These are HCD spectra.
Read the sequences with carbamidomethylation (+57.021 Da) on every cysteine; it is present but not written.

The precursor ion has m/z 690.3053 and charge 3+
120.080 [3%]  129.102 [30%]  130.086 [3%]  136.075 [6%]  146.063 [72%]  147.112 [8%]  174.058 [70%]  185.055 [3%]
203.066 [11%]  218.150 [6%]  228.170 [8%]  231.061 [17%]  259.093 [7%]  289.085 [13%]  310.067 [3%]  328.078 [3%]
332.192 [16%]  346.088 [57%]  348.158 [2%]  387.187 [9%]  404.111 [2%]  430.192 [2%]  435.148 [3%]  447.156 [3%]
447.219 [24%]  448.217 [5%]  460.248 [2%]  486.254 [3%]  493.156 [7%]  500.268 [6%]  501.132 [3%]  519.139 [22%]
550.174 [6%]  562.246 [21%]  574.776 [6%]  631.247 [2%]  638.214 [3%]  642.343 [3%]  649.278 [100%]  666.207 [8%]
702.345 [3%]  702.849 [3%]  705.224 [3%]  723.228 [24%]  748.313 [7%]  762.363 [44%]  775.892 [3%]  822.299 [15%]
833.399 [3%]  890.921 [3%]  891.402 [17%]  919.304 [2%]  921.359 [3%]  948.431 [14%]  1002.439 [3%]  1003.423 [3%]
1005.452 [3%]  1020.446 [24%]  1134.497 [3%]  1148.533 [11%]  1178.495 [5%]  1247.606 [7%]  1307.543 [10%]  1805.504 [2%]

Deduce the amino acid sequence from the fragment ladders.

In neutral form, the 3+ precursor at m/z 690.3053 has a mass of 2067.894 Da.

From a start of water plus a proton (19.018), the y ions read from the C-terminal end:
y1 147.112: +128.094 = K
y2 218.150: +71.038 = A
y3 332.192: +114.042 = N
y4 447.219: +115.027 = D
y5 562.246: +115.027 = D
y6 649.278: +87.032 = S
y7 762.363: +113.085 = L/I
y8 891.402: +129.039 = E
y9 1020.446: +129.044 = E
y10 1148.533: +128.087 = K
y11 1247.606: +99.073 = V
Subtract the last y ion from the whole peptide (MH+): 821.30 = a gap, left open

b-ion series, N-terminus onward, starting at 1.007 (a proton):
b1 174.058: +173.051 = M with the terminal +42.01
b2 289.085: +115.027 = D
b3 404.111: +115.026 = D
b4 519.139: +115.028 = D
b5 666.207: +147.068 = F
b6 723.228: +57.021 = G
b7 822.299: +99.071 = V
b8 921.359: +99.060 = V
b10 1178.495: +257.136 = maybe A + W, or E + K, or R + T; order not shown
b11 1307.543: +129.048 = E

The spectrum matches (ac)-MDDDFGVVKEEISDDNAK, whose calculated mass is 2067.894 Da. Caveat: nothing in these steps tells L from I.

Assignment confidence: secure, 99%
Peaks accounted for: 120.080 immonium F, 129.102 y1-H2O, 130.086 y1-NH3, 146.063 a1, 147.112 y1, 174.058 b1, 185.055 int(SD-H2O), 203.066 int(SD), 218.150 y2, 228.170 int(VK), 231.061 int(DD), 259.093 int(EE), 289.085 b2, 332.192 y3, 346.088 int(DDD), 387.187 int(KEE), 404.111 b3, 430.192 y4-NH3, 435.148 int(DDFG), 447.219 y4, 486.254 int(VKEE), 493.156 int(DDDF), 500.268 int(KEEI), 501.132 b4-H2O, 519.139 b4, 562.246 y5, 574.776 y10^2, 638.214 a5, 649.278 y6, 666.207 b5, 702.345 y13^2, 702.849 y13^2 13C, 705.224 b6-H2O, 723.228 b6, 762.363 y7, 775.892 y14^2, 822.299 b7, 833.399 y15^2, 890.921 y16^2, 891.402 y8, 921.359 b8, 948.431 y17^2, 1002.439 y9-H2O, 1003.423 y9-NH3, 1020.446 y9, 1148.533 y10, 1178.495 b10, 1247.606 y11, 1307.543 b11